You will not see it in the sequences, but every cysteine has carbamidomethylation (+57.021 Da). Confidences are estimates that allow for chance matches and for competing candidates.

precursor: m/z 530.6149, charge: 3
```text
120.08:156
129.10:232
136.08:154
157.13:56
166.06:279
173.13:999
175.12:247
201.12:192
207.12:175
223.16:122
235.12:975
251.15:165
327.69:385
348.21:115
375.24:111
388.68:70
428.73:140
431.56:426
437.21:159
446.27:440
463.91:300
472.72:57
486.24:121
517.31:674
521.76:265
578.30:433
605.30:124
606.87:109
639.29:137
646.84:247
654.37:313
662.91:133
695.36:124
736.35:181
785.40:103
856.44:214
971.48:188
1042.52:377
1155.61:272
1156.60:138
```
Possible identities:
- TVPHLADAMHAAVTR - near certain
Mods: none; Precursor error: +5.3 ppm; Share of listed intensity explained: 80%; Cleavages seen: 12 of 14; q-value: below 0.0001; Measured neutral mass: 1588.823 Da
Interpreted peaks: a2 = 173.13 | y1 = 175.12 | b2 = 201.12 | internal-PH-CO = 207.12 | internal-HL-CO = 223.16 | internal-PH = 235.12 | internal-HL = 251.15 | y6^2+ = 327.69 | internal-PHL = 348.21 | y3 = 375.24 | y8^2+ = 428.73 | y12^3+ = 431.56 | y4 = 446.27 | y13^3+ = 463.91 | y9^2+ = 486.24 | y5 = 517.31 | y10^2+ = 521.76 | y11^2+ = 578.30 | y12^2+ = 646.84 | y6 = 654.37 | y13^2+ = 695.36 | y7 = 785.40 | y8 = 856.44 | y9 = 971.48 | y10 = 1042.52 | y11 = 1155.61

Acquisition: Sample from Arabidopsis thaliana. Experimental condition: strain: Col-0; genotype: wild type; material: seedlings (cotyledons); treatment: none (no lincomycin); time: 6 days after sowing; extract: soluble protein fraction. The enzyme used for digestion was trypsin. Spectrometer: Q Exactive.